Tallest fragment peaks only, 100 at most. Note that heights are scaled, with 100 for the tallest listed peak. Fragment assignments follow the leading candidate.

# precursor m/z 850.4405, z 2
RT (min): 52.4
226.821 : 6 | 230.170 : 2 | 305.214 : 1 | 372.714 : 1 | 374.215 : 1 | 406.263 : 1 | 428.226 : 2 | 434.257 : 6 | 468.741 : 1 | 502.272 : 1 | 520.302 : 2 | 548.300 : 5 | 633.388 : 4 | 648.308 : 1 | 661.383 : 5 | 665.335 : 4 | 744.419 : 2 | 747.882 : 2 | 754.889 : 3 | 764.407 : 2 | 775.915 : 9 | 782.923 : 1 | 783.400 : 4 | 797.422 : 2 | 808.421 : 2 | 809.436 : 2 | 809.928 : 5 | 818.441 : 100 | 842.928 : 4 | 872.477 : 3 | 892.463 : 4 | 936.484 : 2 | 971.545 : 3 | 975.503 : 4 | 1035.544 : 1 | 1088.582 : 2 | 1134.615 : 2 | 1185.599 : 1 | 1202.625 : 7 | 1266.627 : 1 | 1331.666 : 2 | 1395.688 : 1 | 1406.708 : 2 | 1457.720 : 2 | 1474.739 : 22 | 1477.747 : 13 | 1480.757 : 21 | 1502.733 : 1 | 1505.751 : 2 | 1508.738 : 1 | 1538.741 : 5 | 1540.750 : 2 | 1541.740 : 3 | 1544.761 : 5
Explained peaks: {"whole tag": 305.21, "y3": 374.22, "a1": 406.26, "b1": 434.26, "y4": 502.27, "a2": 520.30, "b2": 548.30, "a3": 633.39, "y5-NH3": 648.31, "b3": 661.38, "y5": 665.34, "b4-CH4SO": 744.42, "y6": 764.41, "b4": 808.42, "prec-CH4SO 2+": 818.44, "b5-CH4SO": 872.48, "y7": 892.46, "b5": 936.48, "b6-CH4SO": 971.55, "y8-CH4SO": 975.50, "b6": 1035.54, "y9-CH4SO": 1088.58, "b7-CH4SO": 1134.62, "y10-CH4SO": 1202.63, "y10": 1266.63, "b10-NH3": 1508.74}
Best match: (tmtpro)-ENLM(ox)QVYQQAR (fairly confident, 90%)
PTMs: a TMTpro tag on the N-terminus and oxidation on M4 | Error: -1.1 ppm | Bond coverage: 8 of 10 | Measured neutral mass: 1698.866 Da | Peptide ends: one end was not made by the enzyme | Order not shown by the fragments: Q9-R11

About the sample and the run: The proteins were cleaved with trypsin. Source instrument: Orbitrap Fusion Lumos.